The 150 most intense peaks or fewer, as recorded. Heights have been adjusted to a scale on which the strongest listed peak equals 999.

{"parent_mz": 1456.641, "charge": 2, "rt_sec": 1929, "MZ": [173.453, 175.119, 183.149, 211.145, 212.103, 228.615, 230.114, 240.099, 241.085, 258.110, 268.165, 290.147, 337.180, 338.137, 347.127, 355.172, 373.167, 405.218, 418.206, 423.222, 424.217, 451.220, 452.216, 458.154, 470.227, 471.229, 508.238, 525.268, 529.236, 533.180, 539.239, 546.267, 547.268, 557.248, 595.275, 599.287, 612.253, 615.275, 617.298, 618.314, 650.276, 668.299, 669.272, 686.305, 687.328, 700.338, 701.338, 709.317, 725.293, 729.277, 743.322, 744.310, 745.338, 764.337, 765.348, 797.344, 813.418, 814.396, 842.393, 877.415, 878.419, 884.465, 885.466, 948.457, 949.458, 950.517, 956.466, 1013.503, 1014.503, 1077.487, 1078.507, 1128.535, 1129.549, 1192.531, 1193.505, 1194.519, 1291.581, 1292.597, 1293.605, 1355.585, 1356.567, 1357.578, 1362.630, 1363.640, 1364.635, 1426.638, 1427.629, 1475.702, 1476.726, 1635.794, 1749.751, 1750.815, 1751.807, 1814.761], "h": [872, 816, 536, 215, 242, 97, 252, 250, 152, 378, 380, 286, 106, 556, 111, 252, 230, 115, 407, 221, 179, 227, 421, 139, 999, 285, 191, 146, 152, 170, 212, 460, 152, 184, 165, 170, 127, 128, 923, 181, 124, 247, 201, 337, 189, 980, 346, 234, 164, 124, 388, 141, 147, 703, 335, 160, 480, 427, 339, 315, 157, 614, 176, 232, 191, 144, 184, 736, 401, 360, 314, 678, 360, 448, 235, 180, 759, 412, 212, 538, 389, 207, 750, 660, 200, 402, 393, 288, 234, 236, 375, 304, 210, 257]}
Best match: QEPLGSDSEGVNC(cam)LAYDEAIM(ox)AQQDR
Chance of being right: 99%
Modified residues: carbamidomethylation on C13 and oxidation on M21; Molecular formula: C118H186N34O48S2; Share of listed intensity explained: 58%; Order not shown by the fragments: Q1-E2, P3-G5, S6-L14
Identified fragments: internal PLGSD (470.227), y6-CH4SO (700.338), y5 (617.298), y1 (175.119), y12-CH4SO (1362.630), y9-CH4SO (1013.503), y6 (764.337), y10-CH4SO (1128.535), y12-CH4SO isotope (1363.640), y8-CH4SO (884.465), b3-NH3 (338.137), y11 (1355.585), y7-CH4SO (813.418), y4 (546.267), y10 (1192.531), y3 (418.206), y12 (1426.638), y9-CH4SO isotope (1014.503), b13-NH3 (1356.567), internal PLG (268.165), b2 (258.110), y9 (1077.487), y6-CH4SO isotope (701.338), y7 (877.415), y2 (290.147), internal PLGSD isotope (471.229), a2 (230.114), b2-H2O (240.099), b7-H2O (709.317), y8 (948.457), b4-NH3 (451.220), b13-NH3 isotope (1357.578), y12-CH4SO 2nd isotope (1364.635), b5-NH3 (508.238), y8 isotope (949.458), y8-CH4SO isotope (885.466), y5-H2O (599.287), b6-NH3 (595.275), b8-NH3 (797.344), y7 isotope (878.419), b2-NH3 (241.085), y4-NH3 (529.236), y4 isotope (547.268), b5 (525.268)

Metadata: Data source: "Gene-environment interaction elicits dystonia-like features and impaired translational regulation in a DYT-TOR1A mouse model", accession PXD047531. Species of origin: Mus musculus. Sample details: material: cerebral cortex; treatment: naive (no nerve injury); fraction: 5. Digestion of the proteins employed trypsin. Instrument: Orbitrap Fusion; fragmentation: HCD.